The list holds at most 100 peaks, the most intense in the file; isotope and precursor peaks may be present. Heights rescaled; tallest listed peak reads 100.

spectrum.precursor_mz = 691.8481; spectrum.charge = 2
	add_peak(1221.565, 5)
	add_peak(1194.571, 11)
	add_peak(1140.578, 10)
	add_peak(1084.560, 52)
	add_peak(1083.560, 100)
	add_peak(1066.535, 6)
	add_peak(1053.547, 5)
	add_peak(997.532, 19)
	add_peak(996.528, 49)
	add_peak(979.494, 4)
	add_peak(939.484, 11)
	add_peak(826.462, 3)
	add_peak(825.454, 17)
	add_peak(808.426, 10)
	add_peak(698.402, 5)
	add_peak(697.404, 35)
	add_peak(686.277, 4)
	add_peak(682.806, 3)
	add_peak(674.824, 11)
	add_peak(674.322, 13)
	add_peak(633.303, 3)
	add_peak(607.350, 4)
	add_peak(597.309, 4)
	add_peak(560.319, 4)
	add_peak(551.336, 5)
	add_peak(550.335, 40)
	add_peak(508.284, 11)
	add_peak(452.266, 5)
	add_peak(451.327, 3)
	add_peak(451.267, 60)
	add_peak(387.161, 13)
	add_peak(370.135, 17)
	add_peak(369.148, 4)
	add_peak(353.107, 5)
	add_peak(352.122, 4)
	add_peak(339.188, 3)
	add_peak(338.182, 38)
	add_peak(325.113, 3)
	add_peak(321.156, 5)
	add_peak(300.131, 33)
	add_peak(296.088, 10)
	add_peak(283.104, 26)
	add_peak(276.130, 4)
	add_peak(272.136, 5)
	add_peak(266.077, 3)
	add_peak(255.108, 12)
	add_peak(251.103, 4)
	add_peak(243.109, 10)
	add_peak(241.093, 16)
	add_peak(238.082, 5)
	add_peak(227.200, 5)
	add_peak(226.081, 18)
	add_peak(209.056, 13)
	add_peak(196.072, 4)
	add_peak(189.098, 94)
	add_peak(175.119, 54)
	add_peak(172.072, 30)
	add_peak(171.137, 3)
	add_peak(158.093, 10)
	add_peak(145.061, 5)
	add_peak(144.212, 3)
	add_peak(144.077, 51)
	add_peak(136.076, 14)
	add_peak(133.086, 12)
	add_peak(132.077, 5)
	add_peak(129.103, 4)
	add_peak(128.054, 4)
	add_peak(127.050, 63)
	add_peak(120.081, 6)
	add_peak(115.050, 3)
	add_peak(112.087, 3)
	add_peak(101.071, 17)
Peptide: [Carbamidomethyl]-NQSGNQFVLYR, probability 75%; alternatively something unlisted, probability 25%
Fragment assignments: y9 (1083.560); internal-SG-H2O (127.050); y3 (451.267); y1 (175.119); y9 iso1 (1084.560); a1 (144.077); y8 (996.528); y4 (550.335); y2 (338.182); y5 (697.404); b2 (300.131); b1 (172.072); b2-NH3 (283.104); y8 iso1 (997.532); Q immonium (101.071); y6 (825.454); b3-NH3 (370.135); Y immonium (136.076); b3 (387.161); internal-NQ (243.109); y1-NH3 (158.093); y9-NH3 (1066.535); F immonium (120.081); y3 iso1 (452.266); y4 iso1 (551.336); a2 (272.136); y2-NH3 (321.156); internal-SG (145.061); y5 iso1 (698.402); y10-H2O 2+ (597.309); y8-NH3 (979.494); internal-SG-H2O iso1 (128.054); b3-H2O (369.148); y6 iso1 (826.462); y2 iso1 (339.188); R-NH3 immonium (112.087)

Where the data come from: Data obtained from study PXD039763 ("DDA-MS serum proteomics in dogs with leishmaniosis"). Species: Canis lupus familiaris. Pooled serum digested with trypsin, optionally ProteoMiner-enriched or SCX-fractionated (100, 200, 400 mM NH4HCO3); iRT peptides added; nanoLC 120 min gradient, Q Exactive Plus DDA Top10. Sample details: material: serum; extract: SCX elution 100 mM NH4HCO3. Protein cleavage by trypsin.